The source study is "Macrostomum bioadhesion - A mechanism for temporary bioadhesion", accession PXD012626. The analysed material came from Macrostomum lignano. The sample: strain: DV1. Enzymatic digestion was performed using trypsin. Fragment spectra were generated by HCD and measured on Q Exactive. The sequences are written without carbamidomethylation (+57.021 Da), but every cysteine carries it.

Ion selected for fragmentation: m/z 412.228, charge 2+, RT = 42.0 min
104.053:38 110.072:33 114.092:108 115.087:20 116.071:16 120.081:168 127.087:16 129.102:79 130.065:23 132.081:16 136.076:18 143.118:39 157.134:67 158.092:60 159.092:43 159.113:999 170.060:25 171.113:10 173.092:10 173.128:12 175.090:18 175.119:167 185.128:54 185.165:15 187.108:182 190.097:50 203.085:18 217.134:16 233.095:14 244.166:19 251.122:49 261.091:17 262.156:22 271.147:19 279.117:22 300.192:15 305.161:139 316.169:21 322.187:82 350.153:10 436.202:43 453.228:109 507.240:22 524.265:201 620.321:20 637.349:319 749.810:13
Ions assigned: 175.12: y1; 322.19: y2; 453.23: y3; 524.27: y4; 637.35: y5; 187.11: b2; 300.19: b3; 158.09: y1-NH3; 305.16: y2-NH3; 436.20: y3-NH3; 507.24: y4-NH3; 620.32: y5-NH3; 159.11: a2; 157.13: internal LA-CO; 175.09: internal AM-CO; 185.13: internal LA; 203.09: internal AM; 251.12: internal MF-CO; 279.12: internal MF; 316.17: internal LAM; 350.15: internal AMF; 104.05: imm M; 120.08: imm F
Candidate: SVLAMFR
Match confidence: 99%
Lower-ranked matches: -
Molecular formula: C37H62N10O9S; Bonds covered: 5 of 6; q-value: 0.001; Order taken from the database: S1-V2